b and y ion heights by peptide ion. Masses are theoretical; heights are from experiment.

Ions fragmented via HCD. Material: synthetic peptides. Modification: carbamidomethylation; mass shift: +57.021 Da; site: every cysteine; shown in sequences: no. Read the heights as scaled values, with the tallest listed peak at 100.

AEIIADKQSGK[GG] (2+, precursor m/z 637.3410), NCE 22
mz:201.087 ab:28 b2
mz:261.156 ab:20 y1
mz:314.171 ab:69 b3
mz:318.177 ab:18 y2
mz:405.209 ab:16 y3
mz:427.255 ab:25 b4
mz:480.759 ab:19 y8 2+
mz:498.292 ab:13 b5
mz:537.301 ab:73 y9 2+
mz:661.363 ab:15 y5
mz:776.390 ab:46 y6
mz:847.427 ab:100 y7
mz:869.473 ab:12 b8
mz:956.505 ab:16 b9
mz:960.511 ab:72 y8
mz:1013.526 ab:9 b10
mz:1073.595 ab:15 y9

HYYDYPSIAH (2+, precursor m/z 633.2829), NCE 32
mz:156.077 ab:100 y1
mz:227.114 ab:39 y2
mz:301.130 ab:58 b2
mz:340.198 ab:5 y3
mz:427.230 ab:3 y4
mz:463.688 ab:2 b7 2+
mz:464.193 ab:7 b3
mz:524.283 ab:25 y5
mz:579.220 ab:24 b4
mz:687.346 ab:16 y6
mz:742.283 ab:28 b5
mz:802.373 ab:6 y7
mz:839.336 ab:2 b6
mz:926.368 ab:12 b7
mz:965.436 ab:17 y8
mz:1039.452 ab:5 b8
mz:1110.489 ab:10 b9
mz:1128.500 ab:9 y9

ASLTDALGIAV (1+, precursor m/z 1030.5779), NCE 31
mz:189.123 ab:12 y2
mz:272.160 ab:6 b3
mz:302.207 ab:7 y3
mz:373.208 ab:26 b4
mz:472.313 ab:8 y5
mz:488.235 ab:48 b5
mz:559.272 ab:60 b6
mz:672.356 ab:33 b7
mz:729.378 ab:100 b8
mz:842.462 ab:23 b9
mz:913.499 ab:10 b10

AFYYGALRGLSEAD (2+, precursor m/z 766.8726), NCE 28
mz:134.045 ab:10 y1
mz:205.082 ab:30 y2
mz:219.113 ab:55 b2
mz:334.124 ab:4 y3
mz:382.176 ab:54 b3
mz:421.157 ab:12 y4
mz:545.239 ab:3 b4
mz:556.798 ab:2 b10 2+
mz:576.288 ab:4 y11 2+
mz:600.314 ab:2 b11 2+
mz:602.261 ab:3 b5
mz:657.820 ab:10 y12 2+
mz:664.835 ab:6 b12 2+
mz:673.298 ab:5 b6
mz:700.354 ab:1 b13 2+
mz:747.363 ab:16 y7
mz:786.382 ab:2 b7
mz:860.447 ab:23 y8
mz:931.484 ab:18 y9
mz:942.483 ab:20 b8
mz:988.506 ab:100 y10
mz:999.505 ab:4 b9
mz:1112.589 ab:34 b10
mz:1151.569 ab:67 y11
mz:1199.621 ab:13 b11
mz:1314.632 ab:30 y12
mz:1328.663 ab:15 b12